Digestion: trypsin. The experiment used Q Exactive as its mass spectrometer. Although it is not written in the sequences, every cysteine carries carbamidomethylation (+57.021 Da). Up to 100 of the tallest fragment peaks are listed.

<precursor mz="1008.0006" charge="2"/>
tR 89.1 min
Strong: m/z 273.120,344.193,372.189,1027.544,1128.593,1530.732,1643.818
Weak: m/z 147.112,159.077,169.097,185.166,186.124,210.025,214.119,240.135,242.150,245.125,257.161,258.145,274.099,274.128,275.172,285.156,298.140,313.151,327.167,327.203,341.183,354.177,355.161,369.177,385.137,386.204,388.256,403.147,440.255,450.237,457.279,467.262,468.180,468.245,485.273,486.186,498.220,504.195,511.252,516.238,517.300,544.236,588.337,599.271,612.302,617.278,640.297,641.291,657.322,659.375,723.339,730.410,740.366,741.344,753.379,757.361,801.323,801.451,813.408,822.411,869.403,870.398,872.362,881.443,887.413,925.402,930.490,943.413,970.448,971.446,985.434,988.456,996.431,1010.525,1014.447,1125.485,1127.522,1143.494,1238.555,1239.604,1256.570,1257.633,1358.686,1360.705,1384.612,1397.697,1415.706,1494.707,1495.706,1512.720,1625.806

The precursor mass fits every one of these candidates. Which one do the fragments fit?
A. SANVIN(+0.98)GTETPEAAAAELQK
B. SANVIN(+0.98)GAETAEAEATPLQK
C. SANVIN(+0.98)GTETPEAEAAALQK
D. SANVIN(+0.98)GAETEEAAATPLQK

A
How many b and y ions match? 24 for A, 13 for B, 21 for C and 13 for D.

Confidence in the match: 99%
Peak assignments:
372.189	b4
1530.732	y15
273.120	b3
1027.544	y10
344.193	a4
1643.818	y16
1128.593	y11
659.375	y6
1415.706	y14
485.273	b5
1358.686	y13
588.337	y5
1257.633	y12
1512.720	y15-18
214.119	int NV
186.124	int NV-28
822.411	y16^2
730.410	y7
517.300	y4
457.279	a5
468.245	b5-17
388.256	y3
801.451	y8
159.077	b2
245.125	a3
640.297	b7-17
1625.806	y16-18
355.161	b4-17
354.177	b4-18
327.203	int NVI
275.172	y2
285.156	int ANV
258.145	y2-17
741.344	b8-17
813.408	y16-18^2
988.456	b10
369.177	int PEAA
467.262	b5-18
257.161	y2-18
147.112	y1
757.361	y15-17^2
887.413	b9
657.322	b7
298.140	int PEA
1010.525	y10-17
403.147	int N(+0.98)GTE
511.252	int PEAAAA
242.150	int LQ
930.490	y9
1397.697	y14-18
970.448	b10-18
740.366	b8-18
869.403	b9-18